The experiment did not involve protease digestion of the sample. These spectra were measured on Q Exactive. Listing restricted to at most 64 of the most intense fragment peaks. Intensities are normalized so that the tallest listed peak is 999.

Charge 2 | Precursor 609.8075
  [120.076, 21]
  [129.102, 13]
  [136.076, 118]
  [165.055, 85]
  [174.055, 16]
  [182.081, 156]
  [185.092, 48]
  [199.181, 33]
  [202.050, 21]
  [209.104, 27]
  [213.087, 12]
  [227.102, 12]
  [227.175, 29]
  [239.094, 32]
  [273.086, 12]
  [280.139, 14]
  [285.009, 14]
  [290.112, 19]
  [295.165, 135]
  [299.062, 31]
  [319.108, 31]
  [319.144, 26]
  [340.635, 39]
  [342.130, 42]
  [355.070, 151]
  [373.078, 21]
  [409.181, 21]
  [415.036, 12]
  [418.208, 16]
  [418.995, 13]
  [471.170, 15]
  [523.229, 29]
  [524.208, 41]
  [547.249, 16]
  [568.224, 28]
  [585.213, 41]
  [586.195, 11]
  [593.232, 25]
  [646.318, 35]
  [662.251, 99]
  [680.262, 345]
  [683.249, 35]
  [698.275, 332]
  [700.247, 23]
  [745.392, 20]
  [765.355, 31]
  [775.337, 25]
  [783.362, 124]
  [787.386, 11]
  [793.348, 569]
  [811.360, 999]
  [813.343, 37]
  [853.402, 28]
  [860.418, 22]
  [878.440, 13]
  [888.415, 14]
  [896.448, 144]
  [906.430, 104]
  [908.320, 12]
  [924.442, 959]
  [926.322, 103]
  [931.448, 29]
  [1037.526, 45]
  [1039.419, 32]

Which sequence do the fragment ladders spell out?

The precursor ion at m/z 609.8075 carries charge 2+, so its neutral mass is 1217.600 Da.

b ladder, read from the N-terminal end, beginning with a proton (1.007):
b2 209.104: +208.097 = a gap that may be A + H (this step gives no order)
b3 280.139: +71.035 = A
b4 409.181: +129.042 = E
b5 524.208: +115.027 = D
b7 698.275: +174.067 = maybe S + S
b8 811.360: +113.085 = L/I
b9 924.442: +113.082 = L/I
b10 1037.526: +113.084 = L/I
Final b -> MH+ less water: 163.07 = Y

That gives {208.097}AED{174.067}LLLY; these steps do not settle the rest. L is written for L/I.

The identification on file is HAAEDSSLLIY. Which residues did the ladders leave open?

208.097 Da is HA, whose residues add up to 208.096.
174.067 Da is SS, whose residues add up to 174.064.
Total: 1217.593 Da calculated, 1217.600 Da from the precursor.

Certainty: 99%
What each peak is: {"y1": 182.081, "y2": 295.165, "b2": 209.104, "b3": 280.139, "b4": 409.181, "b5": 524.208, "b7": 698.275, "b8": 811.360, "b9": 924.442, "b10": 1037.526, "b6-H2O": 593.232, "b7-H2O": 680.262, "b7-H2O++": 340.635, "b8-H2O": 793.348, "b9-H2O": 906.430, "a8": 783.362, "a9": 896.448, "int LL-CO": 199.181, "int LL": 227.175, "immonium Y": 136.076}
Likely also present: DPEPEDENLY (2+), giving b2 213.087, b3 342.130, b5 568.224, b6 683.249, b9 1039.419